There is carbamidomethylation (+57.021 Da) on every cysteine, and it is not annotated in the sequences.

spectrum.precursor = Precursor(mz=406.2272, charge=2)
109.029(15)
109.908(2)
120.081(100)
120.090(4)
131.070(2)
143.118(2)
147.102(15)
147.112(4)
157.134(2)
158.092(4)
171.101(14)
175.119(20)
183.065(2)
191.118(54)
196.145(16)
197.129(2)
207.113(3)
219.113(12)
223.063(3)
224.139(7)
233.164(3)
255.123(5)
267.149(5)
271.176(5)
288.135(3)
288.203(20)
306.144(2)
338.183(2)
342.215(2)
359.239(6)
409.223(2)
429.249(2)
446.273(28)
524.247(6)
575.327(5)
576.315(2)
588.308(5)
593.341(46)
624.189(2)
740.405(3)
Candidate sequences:
1. AFFSALR (firm)
Chemical formula: C39H58N10O9
Share of listed intensity explained: 73%
Backbone bonds with an ion: 6 of 6
Taxon: Chlamydomonas reinhardtii
Neutral mass: 810.440 Da
Assigned peaks: 120.081 imm. F, 191.118 a2, 593.341 y5, 446.273 y4, 175.119 y1, 288.203 y2, 219.113 b2, 524.247 b5, 359.239 y3, 575.327 y5-H2O, 271.176 y2-NH3, 158.092 y1-NH3, 288.135 internal FSA-H2O, 740.405 y6, 342.215 y3-NH3, 306.144 internal FSA, 338.183 a3, 576.315 y5-NH3, 429.249 y4-NH3

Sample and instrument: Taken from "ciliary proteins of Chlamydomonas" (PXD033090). Sample origin: Chlamydomonas reinhardtii. Digested with trypsin. The instrument in this experiment was Q Exactive HF; ions were fragmented by HCD.